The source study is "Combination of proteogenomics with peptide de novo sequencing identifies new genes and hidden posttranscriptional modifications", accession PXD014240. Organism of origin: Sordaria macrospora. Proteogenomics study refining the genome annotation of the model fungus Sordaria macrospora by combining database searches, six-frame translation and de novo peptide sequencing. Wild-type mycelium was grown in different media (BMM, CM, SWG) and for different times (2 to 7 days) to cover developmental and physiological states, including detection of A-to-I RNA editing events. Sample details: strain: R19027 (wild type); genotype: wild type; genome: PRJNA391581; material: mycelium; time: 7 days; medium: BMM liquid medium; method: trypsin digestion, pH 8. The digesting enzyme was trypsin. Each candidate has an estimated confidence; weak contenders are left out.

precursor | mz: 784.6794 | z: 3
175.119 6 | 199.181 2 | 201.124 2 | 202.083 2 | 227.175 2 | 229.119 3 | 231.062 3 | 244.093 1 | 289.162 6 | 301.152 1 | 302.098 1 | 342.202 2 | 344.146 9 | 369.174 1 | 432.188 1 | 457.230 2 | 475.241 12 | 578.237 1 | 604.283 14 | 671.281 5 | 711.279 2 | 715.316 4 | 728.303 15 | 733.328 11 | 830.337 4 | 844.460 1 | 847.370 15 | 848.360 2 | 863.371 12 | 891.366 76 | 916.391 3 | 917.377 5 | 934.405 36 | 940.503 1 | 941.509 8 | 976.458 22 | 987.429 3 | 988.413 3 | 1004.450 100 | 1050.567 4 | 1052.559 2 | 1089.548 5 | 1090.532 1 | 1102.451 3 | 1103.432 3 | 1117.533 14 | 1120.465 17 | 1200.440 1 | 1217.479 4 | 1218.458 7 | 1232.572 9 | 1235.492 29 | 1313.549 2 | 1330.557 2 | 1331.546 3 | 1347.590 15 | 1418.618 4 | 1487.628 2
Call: C[+39.9949]LREEGYILDDASNEEWNR
P(correct): 0.70
Other possibilities: none of these [0.30]
Observed mass: 2351.016 Da
What each peak is: {"175.119": "y1", "199.181": "internal-IL-CO", "201.124": "internal-LD-CO", "202.083": "internal-SN", "227.175": "internal-IL", "229.119": "internal-LD", "231.062": "internal-DD", "244.093": "internal-NE", "289.162": "y2", "302.098": "internal-DDA", "342.202": "internal-ILD", "344.146": "internal-LDD", "457.230": "y3-H2O", "475.241": "y3", "604.283": "y4", "671.281": "b5", "711.279": "b6-NH3", "715.316": "y5-H2O", "728.303": "b6", "733.328": "y5", "830.337": "y6-NH3", "847.370": "y6", "863.371": "a7", "891.366": "b7", "916.391": "y7-H2O", "917.377": "y7-NH3", "934.405": "y7", "976.458": "a8", "987.429": "b8-NH3", "988.413": "y8-NH3", "1004.450": "b8", "1102.451": "y9-H2O", "1103.432": "y9-NH3", "1117.533": "b9", "1120.465": "y9", "1217.479": "y10-H2O", "1218.458": "y10-NH3", "1232.572": "b10", "1235.492": "y10", "1330.557": "b11-NH3", "1331.546": "y11-NH3", "1347.590": "b11", "1418.618": "b12"}